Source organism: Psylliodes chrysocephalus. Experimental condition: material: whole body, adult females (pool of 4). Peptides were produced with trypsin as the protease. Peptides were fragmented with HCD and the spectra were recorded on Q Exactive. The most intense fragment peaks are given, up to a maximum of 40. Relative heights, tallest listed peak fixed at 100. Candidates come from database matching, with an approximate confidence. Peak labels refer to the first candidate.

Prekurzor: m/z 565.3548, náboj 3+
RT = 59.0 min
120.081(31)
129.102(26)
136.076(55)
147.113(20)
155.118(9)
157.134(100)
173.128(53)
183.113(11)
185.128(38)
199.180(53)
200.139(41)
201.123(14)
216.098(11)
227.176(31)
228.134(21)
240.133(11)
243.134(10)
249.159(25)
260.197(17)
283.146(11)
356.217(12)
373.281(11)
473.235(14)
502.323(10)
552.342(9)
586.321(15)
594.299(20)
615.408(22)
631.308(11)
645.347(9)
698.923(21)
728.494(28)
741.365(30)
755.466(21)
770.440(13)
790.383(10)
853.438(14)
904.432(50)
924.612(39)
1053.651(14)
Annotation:
* 147.113 = y1
* 260.197 = y2
* 373.281 = y3
* 502.323 = y4
* 615.408 = y5
* 728.494 = y6
* 924.612 = y8
* 1053.651 = y9
* 698.923 = y12^2
* 755.466 = y13^2
* 185.128 = b2
* 770.440 = b7
* 129.102 = y1-H2O
* 157.134 = a2
* 356.217 = internal ILE
* 473.235 = internal SQKE
* 552.342 = internal PVILE
Rank 1: AIISQKEPVILEILK
How sure: almost certain
Modified residues: none
Elemental formula: C79H140N18O22
Monoisotopic mass: 1693.0390 Da
Precursor error: +2.1 ppm
Cleavages seen: 10 of 14
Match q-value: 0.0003
Precursor neutral mass: 1693.043 Da
Order taken from the database: A1-I2, S4-K6, P8-V9